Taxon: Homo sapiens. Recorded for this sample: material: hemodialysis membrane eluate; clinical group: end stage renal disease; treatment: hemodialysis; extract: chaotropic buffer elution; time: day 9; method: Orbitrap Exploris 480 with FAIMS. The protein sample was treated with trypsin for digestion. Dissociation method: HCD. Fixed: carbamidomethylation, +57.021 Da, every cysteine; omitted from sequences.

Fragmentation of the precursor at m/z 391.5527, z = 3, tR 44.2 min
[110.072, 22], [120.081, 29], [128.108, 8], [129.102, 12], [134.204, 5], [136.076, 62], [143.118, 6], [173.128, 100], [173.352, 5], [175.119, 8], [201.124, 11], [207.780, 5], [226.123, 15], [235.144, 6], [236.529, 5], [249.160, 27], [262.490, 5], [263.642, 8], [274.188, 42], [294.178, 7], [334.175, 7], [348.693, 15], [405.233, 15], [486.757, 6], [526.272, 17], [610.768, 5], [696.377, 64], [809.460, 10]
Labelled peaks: y1 +R = 175.119, y2 +V = 274.188, y4 +HD = 526.272, y4 2+ = 263.642, y6 +GL = 696.377, y6 2+ = 348.693, y7 +L = 809.460, y7 2+ = 405.233, b2 +TV = 201.124, a2 = 173.128, int(YLG) = 334.175, Imm-H = 110.072, Imm-Y = 136.076
First choice: TVYLGLHDVR
Estimated probability: 99%
Mods: none; Formula: C53H85N15O15; Theoretical neutral mass: 1171.6350 Da; Precursor mass error: +1.1 ppm; Matched intensity: 72%; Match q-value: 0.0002; Source protein: Isoform 2 of Mannan-binding lectin serine protease 1 (MASP1, P48740-2); Measured neutral mass: 1171.636 Da; Peptide ends: one end was not made by the enzyme